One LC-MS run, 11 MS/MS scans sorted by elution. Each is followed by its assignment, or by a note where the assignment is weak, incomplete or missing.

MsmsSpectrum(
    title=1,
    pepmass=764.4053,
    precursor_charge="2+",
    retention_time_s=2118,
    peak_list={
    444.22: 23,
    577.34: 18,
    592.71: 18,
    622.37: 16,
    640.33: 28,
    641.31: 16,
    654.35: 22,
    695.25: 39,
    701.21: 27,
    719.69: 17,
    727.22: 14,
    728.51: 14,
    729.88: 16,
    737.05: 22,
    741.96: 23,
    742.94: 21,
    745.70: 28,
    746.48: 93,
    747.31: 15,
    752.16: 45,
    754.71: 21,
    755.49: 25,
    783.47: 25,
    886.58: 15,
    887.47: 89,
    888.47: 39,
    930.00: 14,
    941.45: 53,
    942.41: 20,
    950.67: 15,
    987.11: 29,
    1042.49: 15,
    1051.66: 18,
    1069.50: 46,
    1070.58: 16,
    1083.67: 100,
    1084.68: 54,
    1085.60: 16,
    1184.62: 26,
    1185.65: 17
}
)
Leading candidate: ASAITPVPGGVGPM[+15.9949]TR with an M+1 precursor
Confidence: very likely, 85%
Also possible: none found
Modified residues: oxidation on M14
Bonds covered: 5 of 15
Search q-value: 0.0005
Peak labels: 444.22 [b5], 577.34 [y5], 622.37 [b7-H2O], 640.33 [b7], 728.51 [y15++], 887.47 [y9], 888.47 [y9 isotope], 950.67 [b11], 1083.67 [y11], 1084.68 [y11 isotope], 1184.62 [y12], 1185.65 [y12 isotope]

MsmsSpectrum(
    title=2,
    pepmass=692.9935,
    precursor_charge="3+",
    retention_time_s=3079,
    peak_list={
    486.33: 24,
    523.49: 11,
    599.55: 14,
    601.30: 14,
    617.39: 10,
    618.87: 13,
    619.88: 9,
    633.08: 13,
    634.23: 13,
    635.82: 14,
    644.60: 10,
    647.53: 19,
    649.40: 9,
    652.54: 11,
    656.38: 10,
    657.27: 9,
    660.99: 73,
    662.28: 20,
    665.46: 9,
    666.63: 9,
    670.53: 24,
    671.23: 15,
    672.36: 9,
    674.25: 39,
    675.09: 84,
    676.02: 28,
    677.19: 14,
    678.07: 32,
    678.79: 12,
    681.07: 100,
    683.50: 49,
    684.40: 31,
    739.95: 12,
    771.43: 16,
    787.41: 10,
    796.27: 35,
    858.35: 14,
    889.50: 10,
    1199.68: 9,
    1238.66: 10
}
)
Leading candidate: DALDAGHTSYTSSN[+0.9840]GIPELK
Confidence: very likely, 85%
Also possible: none found
Modified residues: deamidation on N14
Mass error: -2.9 ppm
Bonds covered: 5 of 19
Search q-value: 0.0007
Peak labels: 486.33 [y4 or b5], 599.55 [y5], 601.30 [b12-H2O++], 656.38 [y6], 662.28 [b7-H2O], 739.95 [b15++], 771.43 [y7], 787.41 [b16-H2O++ or y15-H2O++], 796.27 [y15++ or b16++], 858.35 [y8], 889.50 [y17++]

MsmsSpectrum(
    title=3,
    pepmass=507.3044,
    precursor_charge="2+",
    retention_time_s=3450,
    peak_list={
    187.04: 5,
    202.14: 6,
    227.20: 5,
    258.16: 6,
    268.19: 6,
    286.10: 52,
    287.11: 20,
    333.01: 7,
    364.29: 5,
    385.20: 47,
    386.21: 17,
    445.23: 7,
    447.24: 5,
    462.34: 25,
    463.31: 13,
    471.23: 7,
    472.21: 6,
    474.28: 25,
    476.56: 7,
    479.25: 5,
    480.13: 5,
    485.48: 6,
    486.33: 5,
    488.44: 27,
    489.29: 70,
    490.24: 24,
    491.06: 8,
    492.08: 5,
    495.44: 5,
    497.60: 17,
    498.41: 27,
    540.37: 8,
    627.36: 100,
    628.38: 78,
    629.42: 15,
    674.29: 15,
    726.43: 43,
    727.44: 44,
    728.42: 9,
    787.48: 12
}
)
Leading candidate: unassigned

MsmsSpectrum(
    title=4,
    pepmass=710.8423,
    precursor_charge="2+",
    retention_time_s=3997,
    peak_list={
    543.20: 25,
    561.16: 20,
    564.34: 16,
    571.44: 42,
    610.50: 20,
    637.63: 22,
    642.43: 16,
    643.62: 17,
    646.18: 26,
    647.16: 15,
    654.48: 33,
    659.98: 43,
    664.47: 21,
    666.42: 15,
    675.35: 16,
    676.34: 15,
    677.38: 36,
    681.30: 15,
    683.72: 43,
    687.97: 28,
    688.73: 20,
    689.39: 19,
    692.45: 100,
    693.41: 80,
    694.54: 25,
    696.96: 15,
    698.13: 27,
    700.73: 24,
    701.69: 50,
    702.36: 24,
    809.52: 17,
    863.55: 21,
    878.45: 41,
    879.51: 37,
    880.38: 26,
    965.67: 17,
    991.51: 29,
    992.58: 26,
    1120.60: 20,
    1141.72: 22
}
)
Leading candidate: ADQLESVIERME with an M+1 precursor
Confidence: toss-up, 45%
Also possible: none found
Peak labels: 564.34 [y4], 571.44 [b10++], 677.38 [y5], 701.69 [p-H2O++], 863.55 [y7], 1141.72 [b10]

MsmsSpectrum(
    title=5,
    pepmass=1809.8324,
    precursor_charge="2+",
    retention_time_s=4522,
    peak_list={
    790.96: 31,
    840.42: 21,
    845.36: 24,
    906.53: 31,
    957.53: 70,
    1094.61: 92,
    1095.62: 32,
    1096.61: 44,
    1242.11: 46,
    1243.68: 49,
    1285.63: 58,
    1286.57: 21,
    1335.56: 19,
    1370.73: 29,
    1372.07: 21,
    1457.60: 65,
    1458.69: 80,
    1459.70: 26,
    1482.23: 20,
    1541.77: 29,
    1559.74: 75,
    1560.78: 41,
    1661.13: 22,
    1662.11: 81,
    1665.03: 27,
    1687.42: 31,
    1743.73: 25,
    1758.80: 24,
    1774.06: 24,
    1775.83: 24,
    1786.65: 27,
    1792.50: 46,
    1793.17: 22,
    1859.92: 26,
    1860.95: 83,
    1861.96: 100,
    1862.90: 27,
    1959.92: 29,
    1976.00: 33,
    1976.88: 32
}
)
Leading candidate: IGVIDASDADVGGDGSVDDSLTTSEFTSGVSSSN[+0.9840]SIR
Confidence: toss-up, 45%
Also possible: none found
Peak labels: 957.53 [b10], 1285.63 [b14], 1286.57 [b14 isotope], 1458.69 [y14], 1459.70 [y14 isotope], 1482.23 [y30++], 1541.77 [y15-H2O], 1559.74 [y15], 1560.78 [y15 isotope], 1758.80 [b19], 1774.06 [y17], 1860.95 [y18], 1861.96 [y18 isotope], 1976.00 [y19], 1976.88 [y19 isotope]

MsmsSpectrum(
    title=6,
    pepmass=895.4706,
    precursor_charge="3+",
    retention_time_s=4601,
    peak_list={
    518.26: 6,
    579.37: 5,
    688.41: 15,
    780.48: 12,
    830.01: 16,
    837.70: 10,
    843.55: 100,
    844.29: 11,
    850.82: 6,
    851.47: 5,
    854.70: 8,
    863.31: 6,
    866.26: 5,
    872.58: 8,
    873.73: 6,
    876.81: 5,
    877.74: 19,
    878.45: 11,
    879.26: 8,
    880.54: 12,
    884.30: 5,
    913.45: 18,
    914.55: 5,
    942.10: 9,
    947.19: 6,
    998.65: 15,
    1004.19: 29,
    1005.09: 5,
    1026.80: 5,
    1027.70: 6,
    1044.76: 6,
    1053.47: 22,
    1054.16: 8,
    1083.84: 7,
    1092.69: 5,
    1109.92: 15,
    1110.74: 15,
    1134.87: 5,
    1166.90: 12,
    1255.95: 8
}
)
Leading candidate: GVPVLLVN[+0.9840]GDTLSVTDRAEDIVSTGR
Confidence: long shot, 35%
Also possible: none found
Peak labels: 579.37 [b6], 843.55 [y24+++], 851.47 [y16-H2O++], 1004.19 [y19++], 1053.47 [y20++], 1083.84 [b21++], 1109.92 [y21++], 1166.90 [y22++]

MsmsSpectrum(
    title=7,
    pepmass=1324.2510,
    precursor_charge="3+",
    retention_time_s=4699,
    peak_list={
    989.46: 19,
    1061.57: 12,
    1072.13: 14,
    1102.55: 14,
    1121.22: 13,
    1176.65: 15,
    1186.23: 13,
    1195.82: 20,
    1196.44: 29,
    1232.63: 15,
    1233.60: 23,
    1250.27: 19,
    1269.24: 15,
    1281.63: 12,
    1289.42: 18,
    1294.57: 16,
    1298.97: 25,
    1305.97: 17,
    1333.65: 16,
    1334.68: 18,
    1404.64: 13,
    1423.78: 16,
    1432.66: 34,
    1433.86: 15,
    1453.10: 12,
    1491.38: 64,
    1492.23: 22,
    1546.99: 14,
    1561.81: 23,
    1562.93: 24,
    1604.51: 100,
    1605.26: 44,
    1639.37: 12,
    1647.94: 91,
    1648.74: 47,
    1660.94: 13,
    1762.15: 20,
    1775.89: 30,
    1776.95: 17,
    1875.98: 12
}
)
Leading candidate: DADFGGISPEPSAENLGGLAEAMAEHDADLGVANDGDADR with an M+1 precursor
Confidence: toss-up, 50%
Also possible: none found
Peak labels: 989.46 [y10 or b10], 1072.13 [y21++], 1102.55 [y11], 1176.65 [y24-H2O++], 1298.97 [y26++], 1491.38 [y30++ or b30++], 1604.51 [y32++], 1647.94 [y33++]

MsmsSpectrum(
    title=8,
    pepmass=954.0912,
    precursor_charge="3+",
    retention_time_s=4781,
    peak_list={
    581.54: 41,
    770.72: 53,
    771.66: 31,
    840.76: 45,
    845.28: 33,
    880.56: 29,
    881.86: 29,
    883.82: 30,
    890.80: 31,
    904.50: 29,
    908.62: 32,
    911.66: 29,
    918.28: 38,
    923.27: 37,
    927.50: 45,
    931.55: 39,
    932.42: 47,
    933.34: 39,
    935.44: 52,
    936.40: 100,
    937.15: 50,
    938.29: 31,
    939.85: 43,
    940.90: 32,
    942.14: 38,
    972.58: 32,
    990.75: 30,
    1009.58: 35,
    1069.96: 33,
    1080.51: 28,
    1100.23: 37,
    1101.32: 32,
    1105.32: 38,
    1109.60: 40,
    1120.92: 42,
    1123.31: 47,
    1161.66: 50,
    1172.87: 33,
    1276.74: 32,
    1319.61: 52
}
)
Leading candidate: GVEDEIEAEEAFYTDPEQ[+0.9840]AVEFVDK
Confidence: long shot, 25%
Also possible: GVEDEIEAEEAFYTDPEQAVEFVDK with an M+1 precursor (long shot, 15%)
The extra dalton could be deamidation or an isotope peak.
Peak labels for the first candidate: 845.28 [y14++], 880.56 [y15++], 936.40 [y8], 972.58 [b9], 1009.58 [y17++], 1109.60 [y19++], 1319.61 [b12]

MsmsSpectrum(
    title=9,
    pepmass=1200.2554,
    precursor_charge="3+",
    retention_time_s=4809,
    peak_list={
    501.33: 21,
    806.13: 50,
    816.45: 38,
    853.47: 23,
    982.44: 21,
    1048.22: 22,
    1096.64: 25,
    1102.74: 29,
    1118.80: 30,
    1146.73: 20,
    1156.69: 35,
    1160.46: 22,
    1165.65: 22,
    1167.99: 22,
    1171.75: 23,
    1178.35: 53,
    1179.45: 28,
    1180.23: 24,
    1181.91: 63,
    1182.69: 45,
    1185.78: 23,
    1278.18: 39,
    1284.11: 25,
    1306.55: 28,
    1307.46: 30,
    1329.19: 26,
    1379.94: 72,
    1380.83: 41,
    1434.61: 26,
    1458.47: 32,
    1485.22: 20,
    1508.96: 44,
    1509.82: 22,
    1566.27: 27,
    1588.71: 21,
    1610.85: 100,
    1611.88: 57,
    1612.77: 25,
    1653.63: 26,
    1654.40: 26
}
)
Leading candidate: YESSDTGVM[+15.9949]GFELALSVALPEFDGN[+0.9840]VITHPISGK with an M+1 precursor
Confidence: very likely, 90%
Also possible: none found
Modified residues: oxidation on M9 and deamidation on N25
Bonds covered: 9 of 33
Peak labels: 501.33 [y5], 1048.22 [y20++], 1102.74 [y32+++], 1171.75 [b22-H2O++], 1278.18 [y24++], 1306.55 [y25++], 1379.94 [y26++], 1458.47 [y28++], 1508.96 [y29++], 1566.27 [y30++], 1588.71 [b30-H2O++ or a15], 1653.63 [y32++]

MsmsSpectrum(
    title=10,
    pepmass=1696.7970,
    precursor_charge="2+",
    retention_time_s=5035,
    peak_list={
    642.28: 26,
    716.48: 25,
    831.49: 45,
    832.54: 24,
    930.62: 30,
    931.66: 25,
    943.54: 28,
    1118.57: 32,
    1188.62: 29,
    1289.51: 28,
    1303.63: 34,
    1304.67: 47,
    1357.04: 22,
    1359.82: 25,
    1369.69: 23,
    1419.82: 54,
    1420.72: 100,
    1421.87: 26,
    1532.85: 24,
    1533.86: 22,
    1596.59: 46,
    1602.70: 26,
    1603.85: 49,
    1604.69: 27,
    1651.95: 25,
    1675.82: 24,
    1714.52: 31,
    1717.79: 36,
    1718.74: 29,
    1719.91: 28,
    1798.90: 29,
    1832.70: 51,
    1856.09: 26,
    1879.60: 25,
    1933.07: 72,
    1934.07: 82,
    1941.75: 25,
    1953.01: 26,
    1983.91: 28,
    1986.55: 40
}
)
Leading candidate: EASQEGTLEDGILDTLDALDDEEVDEELLGR with an M+3 precursor
Confidence: toss-up, 60%
Also possible: none found
Peak labels: 716.48 [y6], 831.49 [y7], 832.54 [y7 isotope], 930.62 [y8], 1188.62 [y10], 1303.63 [y11], 1602.70 [y14], 1717.79 [y15], 1718.74 [y15 isotope]

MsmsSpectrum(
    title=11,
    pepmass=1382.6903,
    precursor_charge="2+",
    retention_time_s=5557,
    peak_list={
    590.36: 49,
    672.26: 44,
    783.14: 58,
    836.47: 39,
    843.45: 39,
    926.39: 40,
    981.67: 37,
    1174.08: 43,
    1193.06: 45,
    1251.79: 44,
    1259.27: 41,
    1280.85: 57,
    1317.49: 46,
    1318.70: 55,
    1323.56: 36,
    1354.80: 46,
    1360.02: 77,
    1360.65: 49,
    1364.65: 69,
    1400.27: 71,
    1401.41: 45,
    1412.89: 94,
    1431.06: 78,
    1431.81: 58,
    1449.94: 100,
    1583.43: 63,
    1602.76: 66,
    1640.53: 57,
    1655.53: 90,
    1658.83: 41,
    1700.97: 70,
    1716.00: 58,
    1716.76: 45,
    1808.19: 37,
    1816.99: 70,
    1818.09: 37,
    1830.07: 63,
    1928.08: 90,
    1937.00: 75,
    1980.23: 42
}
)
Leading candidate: unidentified

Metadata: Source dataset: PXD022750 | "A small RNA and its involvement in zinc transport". organism=Haloferax volcanii. The study characterises the small RNA s479 of the halophilic archaeon Haloferax volcanii by comparing a s479 deletion strain with the wild type. Triplicate cultures of each strain were split into cytosolic and membrane fractions, and each fraction was analysed by label-free GeLC-MS/MS to find proteins under s479 control. Sample conditions: strain: H66; genotype: wild type; material: cells; extract: cytosolic fraction; medium: Hv-Ca medium with uracil; time: exponential phase (OD650 0.6-0.74). The peptides come from proteins digested with trypsin. Note that the data were acquired on LTQ Orbitrap Velos with CID fragmentation. Expect fragment mass errors of up to 0.5 m/z.